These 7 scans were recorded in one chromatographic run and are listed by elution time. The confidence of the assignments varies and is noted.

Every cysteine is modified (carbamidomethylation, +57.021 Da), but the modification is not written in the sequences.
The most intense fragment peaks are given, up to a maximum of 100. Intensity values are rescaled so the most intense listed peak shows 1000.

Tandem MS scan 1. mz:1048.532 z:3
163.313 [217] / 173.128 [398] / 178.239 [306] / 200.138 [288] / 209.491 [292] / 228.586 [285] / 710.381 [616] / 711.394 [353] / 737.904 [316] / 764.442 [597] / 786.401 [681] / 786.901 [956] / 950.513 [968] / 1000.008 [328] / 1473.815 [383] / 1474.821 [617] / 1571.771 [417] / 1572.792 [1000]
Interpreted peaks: no ion series assigned
Proposed sequence: none found

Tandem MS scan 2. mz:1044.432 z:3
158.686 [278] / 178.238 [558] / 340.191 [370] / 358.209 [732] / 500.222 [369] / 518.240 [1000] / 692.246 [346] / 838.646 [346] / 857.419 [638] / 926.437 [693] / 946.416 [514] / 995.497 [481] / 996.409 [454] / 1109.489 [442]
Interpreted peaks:
358.209 → y3
518.240 → y4
857.419 → y7
996.409 → b10
1109.489 → b11
926.437 → y8-98
500.222 → PEIC internal
Proposed sequence: TPDGGHSSQEIKSETSSNPS[+79.9663]S[+79.9663]PEICPNK with an M+1 precursor
Chance of being right: 15%
Also possible: TPDGGHSSQEIKSETSS[+79.9663]NPSS[+79.9663]PEICPNK with an M+1 precursor (15%); TPDGGHSSQEIKS[+79.9663]ETSSNPSS[+79.9663]PEICPNK with an M+1 precursor (5%); TPDGGHSSQEIKSETS[+79.9663]SNPSS[+79.9663]PEICPNK with an M+1 precursor (5%)
These differ only in where the modification sits.

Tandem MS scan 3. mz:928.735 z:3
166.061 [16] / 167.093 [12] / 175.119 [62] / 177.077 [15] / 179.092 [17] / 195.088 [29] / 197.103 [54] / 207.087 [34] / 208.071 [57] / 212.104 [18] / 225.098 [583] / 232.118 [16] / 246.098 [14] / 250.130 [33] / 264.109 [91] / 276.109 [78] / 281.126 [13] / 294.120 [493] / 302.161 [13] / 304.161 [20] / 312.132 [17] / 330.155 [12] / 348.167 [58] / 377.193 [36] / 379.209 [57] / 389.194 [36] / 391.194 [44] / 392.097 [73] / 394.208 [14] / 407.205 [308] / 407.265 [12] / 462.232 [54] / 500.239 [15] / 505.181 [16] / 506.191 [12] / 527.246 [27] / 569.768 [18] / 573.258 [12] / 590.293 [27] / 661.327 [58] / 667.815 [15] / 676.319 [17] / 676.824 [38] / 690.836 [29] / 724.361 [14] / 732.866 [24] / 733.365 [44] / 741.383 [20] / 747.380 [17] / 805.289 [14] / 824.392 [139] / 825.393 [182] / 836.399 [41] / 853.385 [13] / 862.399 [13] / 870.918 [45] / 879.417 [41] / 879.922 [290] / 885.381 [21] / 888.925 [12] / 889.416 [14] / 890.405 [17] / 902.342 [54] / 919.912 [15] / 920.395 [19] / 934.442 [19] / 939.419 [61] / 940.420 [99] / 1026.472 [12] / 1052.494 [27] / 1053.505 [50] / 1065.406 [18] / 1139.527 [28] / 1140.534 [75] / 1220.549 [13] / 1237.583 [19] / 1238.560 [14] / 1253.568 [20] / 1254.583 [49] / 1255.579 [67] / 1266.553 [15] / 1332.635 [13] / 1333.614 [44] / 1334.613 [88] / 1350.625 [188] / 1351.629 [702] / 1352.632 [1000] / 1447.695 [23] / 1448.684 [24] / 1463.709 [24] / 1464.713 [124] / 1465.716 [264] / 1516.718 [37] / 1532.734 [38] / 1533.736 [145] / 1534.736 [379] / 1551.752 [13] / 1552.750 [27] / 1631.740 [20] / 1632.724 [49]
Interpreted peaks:
175.119 → y1
304.161 → y2
391.194 → y3
1631.740 → y15-98
Proposed sequence: TIGSTYMAATGLNATSGQDT[+79.9663]QQDSER with an M+1 precursor
Chance of being right: 30%
Also possible: TIGSTYMAATGLNATS[+79.9663]GQDTQQDSER with an M+1 precursor (5%)
These differ only in where the modification sits.

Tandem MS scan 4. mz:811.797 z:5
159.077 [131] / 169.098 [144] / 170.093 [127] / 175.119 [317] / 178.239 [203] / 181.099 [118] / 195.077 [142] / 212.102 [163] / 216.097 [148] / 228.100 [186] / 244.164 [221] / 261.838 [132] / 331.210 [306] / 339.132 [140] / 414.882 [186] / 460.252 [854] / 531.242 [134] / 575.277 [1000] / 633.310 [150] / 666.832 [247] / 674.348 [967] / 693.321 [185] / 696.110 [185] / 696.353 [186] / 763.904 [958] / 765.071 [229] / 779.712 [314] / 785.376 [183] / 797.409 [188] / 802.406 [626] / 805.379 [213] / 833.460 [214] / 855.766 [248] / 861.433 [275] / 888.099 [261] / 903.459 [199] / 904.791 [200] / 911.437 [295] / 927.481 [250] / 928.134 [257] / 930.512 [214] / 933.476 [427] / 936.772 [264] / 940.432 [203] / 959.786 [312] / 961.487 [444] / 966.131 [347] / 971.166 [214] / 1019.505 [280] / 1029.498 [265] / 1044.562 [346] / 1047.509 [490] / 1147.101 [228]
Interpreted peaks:
175.119 → y1
331.210 → y3
460.252 → y4
575.277 → y5
674.348 → y6
802.406 → y7
903.459 → y8
1047.509 → y10
216.097 → b3
1029.498 → y10-18
911.437 → b11-98
Proposed sequence: GGTPAGSTRGS[+79.9663]PTRPNPPVRNLHQSGFSLSGTQVDEGVR with an M+1 precursor
Chance of being right: 30%
Also possible: GGTPAGSTRGS[+79.9663]PTRPNPPVRN[+0.9840]LHQSGFSLSGTQVDEGVR (20%); GGTPAGSTRGS[+79.9663]PTRPN[+0.9840]PPVRNLHQSGFSLSGTQVDEGVR (15%); GGTPAGS[+79.9663]TRGSPTRPNPPVRNLHQSGFSLSGTQVDEGVR with an M+1 precursor (5%)

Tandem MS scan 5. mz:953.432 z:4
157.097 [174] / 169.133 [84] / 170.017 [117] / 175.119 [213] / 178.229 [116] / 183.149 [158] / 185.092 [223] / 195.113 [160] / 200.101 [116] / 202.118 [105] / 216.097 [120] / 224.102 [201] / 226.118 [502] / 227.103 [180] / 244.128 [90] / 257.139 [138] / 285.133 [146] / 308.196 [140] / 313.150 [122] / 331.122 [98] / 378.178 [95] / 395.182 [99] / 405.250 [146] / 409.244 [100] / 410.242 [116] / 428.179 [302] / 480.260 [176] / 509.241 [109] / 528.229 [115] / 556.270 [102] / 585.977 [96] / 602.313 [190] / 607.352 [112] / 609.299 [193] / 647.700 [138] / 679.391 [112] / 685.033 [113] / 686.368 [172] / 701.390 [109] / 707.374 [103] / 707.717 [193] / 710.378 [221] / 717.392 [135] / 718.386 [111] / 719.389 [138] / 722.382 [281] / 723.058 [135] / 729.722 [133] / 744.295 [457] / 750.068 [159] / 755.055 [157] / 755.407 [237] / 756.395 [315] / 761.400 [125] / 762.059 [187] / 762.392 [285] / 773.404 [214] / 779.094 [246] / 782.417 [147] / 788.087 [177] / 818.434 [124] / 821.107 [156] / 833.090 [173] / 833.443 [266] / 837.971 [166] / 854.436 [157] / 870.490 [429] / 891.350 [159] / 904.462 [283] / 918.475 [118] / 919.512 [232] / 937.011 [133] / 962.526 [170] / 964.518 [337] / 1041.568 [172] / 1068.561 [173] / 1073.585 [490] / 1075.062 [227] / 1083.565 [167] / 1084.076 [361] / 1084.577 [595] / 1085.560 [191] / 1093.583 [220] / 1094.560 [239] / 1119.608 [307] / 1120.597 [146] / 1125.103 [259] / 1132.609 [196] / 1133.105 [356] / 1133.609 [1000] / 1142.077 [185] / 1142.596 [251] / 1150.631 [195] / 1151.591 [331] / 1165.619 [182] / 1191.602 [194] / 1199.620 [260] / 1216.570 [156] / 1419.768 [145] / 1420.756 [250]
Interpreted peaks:
175.119 → y1
480.260 → y4
609.299 → y5
722.382 → y6
964.518 → y8
1150.631 → y10
1419.768 → y13
710.378 → y13^2
1075.062 → y20^2
285.133 → b2
528.229 → b4
744.295 → b6
891.350 → b7
833.443 → y7-17
1132.609 → y10-18
1133.609 → y10-17
701.390 → y13-18^2
395.182 → b3-18
257.139 → a2
331.122 → QDS internal
Proposed sequence: HFQDSEFS[+79.9663]SSQGEDENVAKTSPTASVNKIEYAAR with an M+1 precursor
Chance of being right: 35%
Also possible: HFQDSEFSS[+79.9663]SQGEDENVAKTSPTASVNKIEYAAR with an M+1 precursor (25%); HFQDSEFSSS[+79.9663]QGEDENVAKTSPTASVNKIEYAAR with an M+1 precursor (20%)
These differ only in where the modification sits.

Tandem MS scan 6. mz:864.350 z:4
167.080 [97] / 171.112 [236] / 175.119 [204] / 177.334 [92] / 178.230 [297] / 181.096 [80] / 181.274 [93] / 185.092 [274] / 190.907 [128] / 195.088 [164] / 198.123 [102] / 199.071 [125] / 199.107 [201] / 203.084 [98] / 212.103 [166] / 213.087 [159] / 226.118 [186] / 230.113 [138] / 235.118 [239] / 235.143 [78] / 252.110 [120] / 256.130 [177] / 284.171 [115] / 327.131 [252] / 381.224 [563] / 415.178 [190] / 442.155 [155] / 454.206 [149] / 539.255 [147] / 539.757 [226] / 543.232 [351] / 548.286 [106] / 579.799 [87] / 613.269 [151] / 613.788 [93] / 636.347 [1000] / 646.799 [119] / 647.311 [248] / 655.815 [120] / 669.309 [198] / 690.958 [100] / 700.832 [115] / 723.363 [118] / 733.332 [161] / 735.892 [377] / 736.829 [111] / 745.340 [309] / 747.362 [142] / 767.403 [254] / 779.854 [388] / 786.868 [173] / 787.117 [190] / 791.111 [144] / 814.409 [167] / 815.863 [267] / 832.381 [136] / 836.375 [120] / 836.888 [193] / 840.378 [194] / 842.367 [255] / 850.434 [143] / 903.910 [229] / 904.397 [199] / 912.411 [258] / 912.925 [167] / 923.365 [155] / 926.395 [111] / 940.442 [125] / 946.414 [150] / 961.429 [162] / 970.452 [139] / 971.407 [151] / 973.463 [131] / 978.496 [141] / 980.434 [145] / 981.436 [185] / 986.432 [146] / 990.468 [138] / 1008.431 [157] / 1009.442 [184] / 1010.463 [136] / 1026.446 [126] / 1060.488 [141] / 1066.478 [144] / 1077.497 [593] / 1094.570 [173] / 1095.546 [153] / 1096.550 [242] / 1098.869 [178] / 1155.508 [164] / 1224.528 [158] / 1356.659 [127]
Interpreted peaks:
284.171 → y2
381.224 → y3
636.347 → y6
980.434 → y9
1077.497 → y10
539.255 → y10^2
779.854 → y15^2
836.375 → y16^2
199.107 → b2
415.178 → b4
1008.431 → b9
1155.508 → b10
1060.488 → y10-17
181.096 → b2-18
647.311 → b6-18
1224.528 → b11-98
669.309 → b12-98^2
171.112 → a2
256.130 → PSA internal
327.131 → PND internal
442.155 → PNDD internal
1009.442 → b9+i
Proposed sequence: TPSELHNDNFS[+79.9663]LS[+79.9663]T[+79.9663]IAEGSHPNDDPSAPHK
Chance of being right: 55%
Also possible: T[+79.9663]PSELHNDNFSLS[+79.9663]T[+79.9663]IAEGSHPNDDPSAPHK (5%)
These differ only in where the modification sits.

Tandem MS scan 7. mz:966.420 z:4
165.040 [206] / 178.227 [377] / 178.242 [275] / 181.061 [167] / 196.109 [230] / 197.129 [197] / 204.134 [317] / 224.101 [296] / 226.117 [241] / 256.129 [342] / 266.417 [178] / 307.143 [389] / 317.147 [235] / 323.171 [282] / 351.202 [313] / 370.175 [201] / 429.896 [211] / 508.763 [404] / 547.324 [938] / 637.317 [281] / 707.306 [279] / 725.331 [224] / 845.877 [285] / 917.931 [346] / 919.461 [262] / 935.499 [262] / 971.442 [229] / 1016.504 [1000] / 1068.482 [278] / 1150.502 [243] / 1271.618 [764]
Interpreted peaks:
204.134 → y2
351.202 → y3
547.324 → y5
919.461 → y8
1016.504 → y9
508.763 → y9^2
1271.618 → y12
1150.502 → b10
845.877 → b15-98^2
197.129 → PV internal
226.117 → QP internal
256.129 → PGT internal
370.175 → PGSQ internal
Proposed sequence: EGS[+79.9663]PLKEESLAREDS[+79.9663]PLGS[+79.9663]PGSQPGTPDEQPVFGK
Chance of being right: 25%
Also possible: EGS[+79.9663]PLKEESLAREDS[+79.9663]PLGSPGS[+79.9663]QPGTPDEQPVFGK (5%); EGS[+79.9663]PLKEES[+79.9663]LAREDSPLGS[+79.9663]PGSQPGTPDEQPVFGK (5%); EGSPLKEES[+79.9663]LAREDS[+79.9663]PLGS[+79.9663]PGSQPGTPDEQPVFGK (5%)
These differ only in where the modification sits.

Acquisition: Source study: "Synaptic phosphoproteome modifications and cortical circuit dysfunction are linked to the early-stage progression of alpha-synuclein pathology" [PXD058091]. This one is from Mus musculus. Conditions of this sample: strain: C57; material: sensorimotor cortex homogenate; treatment: alpha-synuclein preformed fibrils; time: 3 months post-injection; extract: phosphopeptide enrichment (PolyMAC). Enzyme: trypsin. Instrument = Orbitrap Fusion Lumos; fragmentation = HCD.